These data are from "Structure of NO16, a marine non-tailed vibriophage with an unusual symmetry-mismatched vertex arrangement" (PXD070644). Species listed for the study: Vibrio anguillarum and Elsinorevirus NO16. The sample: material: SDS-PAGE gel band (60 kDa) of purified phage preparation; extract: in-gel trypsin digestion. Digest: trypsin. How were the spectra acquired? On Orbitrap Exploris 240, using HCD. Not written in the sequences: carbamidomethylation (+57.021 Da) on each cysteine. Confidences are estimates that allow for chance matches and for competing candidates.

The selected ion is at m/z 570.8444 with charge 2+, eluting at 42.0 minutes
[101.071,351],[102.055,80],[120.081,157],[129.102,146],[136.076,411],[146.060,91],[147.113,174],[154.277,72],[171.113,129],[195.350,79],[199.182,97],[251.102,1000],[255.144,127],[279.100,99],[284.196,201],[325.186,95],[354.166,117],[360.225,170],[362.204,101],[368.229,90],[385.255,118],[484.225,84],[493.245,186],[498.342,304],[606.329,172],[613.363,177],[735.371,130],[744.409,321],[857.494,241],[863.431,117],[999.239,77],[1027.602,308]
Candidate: IGLLMDIPLR (confidence 99%)
Elemental formula: C52H93N13O13S
Calculated monoisotopic mass: 1139.6737 Da
Mass error: +0.5 ppm
Bond coverage: 7 of 9
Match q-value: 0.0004
Protein's organism: Vibrio anguillarum
Labelled peaks: 385.255 -> y3 | 498.342 -> y4 | 613.363 -> y5 | 744.409 -> y6 | 857.494 -> y7 | 1027.602 -> y9 | 171.113 -> b2 | 284.196 -> b3 | 368.229 -> y3-NH3
Likely also present: DYQELMNTK/2 at m/z 571.26, with 147.113 -> y1 | 279.100 -> b2 | 362.204 -> y3 | 493.245 -> y4 | 606.329 -> y5 | 735.371 -> y6 | 863.431 -> y7